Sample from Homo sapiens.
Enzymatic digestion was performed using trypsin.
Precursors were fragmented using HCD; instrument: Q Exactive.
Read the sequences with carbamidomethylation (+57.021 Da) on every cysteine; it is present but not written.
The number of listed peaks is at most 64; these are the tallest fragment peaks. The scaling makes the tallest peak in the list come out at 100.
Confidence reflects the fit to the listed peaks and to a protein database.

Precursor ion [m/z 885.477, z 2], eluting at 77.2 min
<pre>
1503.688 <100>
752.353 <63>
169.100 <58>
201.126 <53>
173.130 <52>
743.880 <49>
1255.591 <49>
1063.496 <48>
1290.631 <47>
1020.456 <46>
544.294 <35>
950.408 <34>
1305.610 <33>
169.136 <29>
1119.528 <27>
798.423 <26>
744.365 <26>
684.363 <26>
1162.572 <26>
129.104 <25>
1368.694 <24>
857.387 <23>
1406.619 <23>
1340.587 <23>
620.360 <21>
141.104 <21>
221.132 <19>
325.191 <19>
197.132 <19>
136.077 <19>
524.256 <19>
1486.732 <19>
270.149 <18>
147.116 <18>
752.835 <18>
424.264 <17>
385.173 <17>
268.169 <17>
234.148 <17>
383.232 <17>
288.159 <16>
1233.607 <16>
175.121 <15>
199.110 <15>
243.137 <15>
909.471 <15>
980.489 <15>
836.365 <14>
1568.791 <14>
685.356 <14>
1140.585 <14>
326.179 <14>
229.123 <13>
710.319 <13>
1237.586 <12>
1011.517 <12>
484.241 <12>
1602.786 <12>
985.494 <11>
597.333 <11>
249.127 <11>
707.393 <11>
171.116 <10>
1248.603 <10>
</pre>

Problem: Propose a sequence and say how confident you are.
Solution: LGLPVGAVINCADNTGAK [99%]

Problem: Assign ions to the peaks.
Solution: 147.12 y1+ | 836.37 y8+ | 950.41 y9+ | 1063.50 y10+ | 1162.57 y11+ | 1233.61 y12+ | 1290.63 y13+ | 1486.73 y15+ | 743.88 y15++ | 171.12 b2+ | 129.10 y1-H2O+ | 201.13 y2-NH3+ | 268.17 int(GLP) | 325.19 int(PVGA) | 424.26 int(PVGAV)

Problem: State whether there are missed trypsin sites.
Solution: It has none.

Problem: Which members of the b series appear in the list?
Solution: b2.